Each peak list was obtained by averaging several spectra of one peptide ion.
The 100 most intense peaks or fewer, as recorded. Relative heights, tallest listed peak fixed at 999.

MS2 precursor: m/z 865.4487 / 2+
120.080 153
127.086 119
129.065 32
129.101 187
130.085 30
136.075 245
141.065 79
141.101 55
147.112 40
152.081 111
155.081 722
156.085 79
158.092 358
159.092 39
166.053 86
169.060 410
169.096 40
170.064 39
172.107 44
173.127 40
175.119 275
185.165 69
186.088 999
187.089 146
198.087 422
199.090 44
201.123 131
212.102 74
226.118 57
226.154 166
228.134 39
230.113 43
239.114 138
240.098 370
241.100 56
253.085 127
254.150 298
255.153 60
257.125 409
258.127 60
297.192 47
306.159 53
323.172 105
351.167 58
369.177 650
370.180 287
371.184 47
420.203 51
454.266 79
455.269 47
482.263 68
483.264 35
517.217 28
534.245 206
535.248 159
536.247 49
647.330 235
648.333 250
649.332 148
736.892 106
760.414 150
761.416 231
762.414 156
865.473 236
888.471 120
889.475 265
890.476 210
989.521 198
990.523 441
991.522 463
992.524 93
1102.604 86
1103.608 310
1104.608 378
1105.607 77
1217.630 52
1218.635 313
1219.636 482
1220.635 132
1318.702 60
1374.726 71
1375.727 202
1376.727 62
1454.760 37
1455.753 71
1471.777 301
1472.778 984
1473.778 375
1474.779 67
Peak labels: 175.119 y1 +R, 306.159 y2 +M, 648.333 y5 +LND, 761.416 y6 +L, 889.475 y7 +K, 990.523 y8 +T, 1103.608 y9 +L, 1218.635 y10 +D, 186.088 b2 +NA, 257.125 b3 +A, 517.217 y4-H2O, 1455.753 y13-H2O, 169.060 b2-NH3, 239.114 b3-H2O, 240.098 b3-NH3, 158.092 a2, 226.118 internal APG, 159.092 a2 13C, 170.064 b2-NH3 13C, 187.089 b2 13C, 241.100 b3-NH3 13C, 258.127 b3 13C, 649.332 y5 13C, 762.414 y6 13C, 890.476 y7 13C, 991.522 y8 13C, 992.524 y8 13C2, 1104.608 y9 13C, 1105.607 y9 13C2
Interpretation: NAAPGTDLTKLLNDMR
Confidence: 98%
Chemical formula: C72H124N22O25S; Intensity explained: 42%; Cleavages seen: 10 of 15

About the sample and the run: Sample from Homo sapiens. The fragmentation method was HCD.